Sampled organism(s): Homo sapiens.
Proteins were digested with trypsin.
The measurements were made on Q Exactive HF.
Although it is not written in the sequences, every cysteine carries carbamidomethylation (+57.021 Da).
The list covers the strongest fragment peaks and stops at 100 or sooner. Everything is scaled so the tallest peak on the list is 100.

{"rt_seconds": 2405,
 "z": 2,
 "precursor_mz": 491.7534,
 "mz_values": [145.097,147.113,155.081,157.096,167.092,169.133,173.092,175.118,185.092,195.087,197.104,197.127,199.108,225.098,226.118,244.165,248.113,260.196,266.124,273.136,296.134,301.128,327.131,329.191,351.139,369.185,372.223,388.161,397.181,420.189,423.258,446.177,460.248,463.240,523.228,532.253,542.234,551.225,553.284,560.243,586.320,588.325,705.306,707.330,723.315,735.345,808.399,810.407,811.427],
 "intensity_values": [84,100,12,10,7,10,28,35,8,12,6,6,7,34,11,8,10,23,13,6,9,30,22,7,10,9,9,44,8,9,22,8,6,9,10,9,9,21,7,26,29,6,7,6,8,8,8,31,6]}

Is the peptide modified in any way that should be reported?
None to report.

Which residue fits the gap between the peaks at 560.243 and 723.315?
The distance between the peaks is 163.072, which fits the residue mass of tyrosine (Y), 163.063.

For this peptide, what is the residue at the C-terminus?
That is lysine (K).

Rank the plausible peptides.
TASHYYIK
Est. probability: 0.99

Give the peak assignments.
- a2+, 145.10
- y1+, 147.11
- b2-H2O+, 155.08
- b2+, 173.09
- internal SH-CO, 197.10
- internal SH, 225.10
- y2+, 260.20
- internal ASH, 296.13
- internal HY, 301.13
- internal YY, 327.13
- a4+, 369.19
- internal SHY, 388.16
- b4+, 397.18
- y3+, 423.26
- b5-H2O+, 542.23
- internal SHYY, 551.23
- b5+, 560.24
- y4+, 586.32
- b6-H2O+, 705.31
- b6+, 723.32
- y6+, 810.41

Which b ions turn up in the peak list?
b2, b4, b5 and b6.

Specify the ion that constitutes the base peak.
The signal at m/z 147.113 is annotated y1+: the last residue (K), charge 1+.

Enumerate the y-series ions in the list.
y1, y2, y3, y4 and y6.

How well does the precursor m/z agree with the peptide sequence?
The m/z calculates to 491.7533, so the error is +0.3 ppm.